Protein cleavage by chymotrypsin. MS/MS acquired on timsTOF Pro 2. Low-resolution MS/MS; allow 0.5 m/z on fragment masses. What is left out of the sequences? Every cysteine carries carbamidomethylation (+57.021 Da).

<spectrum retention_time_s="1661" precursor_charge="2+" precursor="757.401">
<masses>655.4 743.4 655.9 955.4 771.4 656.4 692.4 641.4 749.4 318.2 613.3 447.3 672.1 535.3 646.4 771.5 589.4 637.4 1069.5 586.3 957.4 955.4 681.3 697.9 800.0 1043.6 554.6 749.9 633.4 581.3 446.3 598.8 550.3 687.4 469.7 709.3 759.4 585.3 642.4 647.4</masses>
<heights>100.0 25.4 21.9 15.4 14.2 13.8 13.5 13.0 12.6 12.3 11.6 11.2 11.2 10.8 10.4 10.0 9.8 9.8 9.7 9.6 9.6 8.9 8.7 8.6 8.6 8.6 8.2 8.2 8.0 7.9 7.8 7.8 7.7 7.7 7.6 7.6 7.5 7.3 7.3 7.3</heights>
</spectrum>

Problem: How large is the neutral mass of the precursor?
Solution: The value is 1512.787 Da, the product of (m/z − 1.00728) and 2.

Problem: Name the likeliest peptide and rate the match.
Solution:
1. DQVKASNPDLKLW	0.99

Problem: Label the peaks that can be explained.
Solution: 318.2 = y2; 446.3 = y3; 586.3 = y10 2+; 598.8 = b11 2+; 655.4 = b12 2+; 743.4 = b7; 771.4 = y6; 955.4 = b9; 1043.6 = y9

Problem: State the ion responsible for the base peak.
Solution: You are looking at b12 2+ at m/z 655.4, which corresponds to the first 12 residues (DQVKASNPDLKL), charge 2+.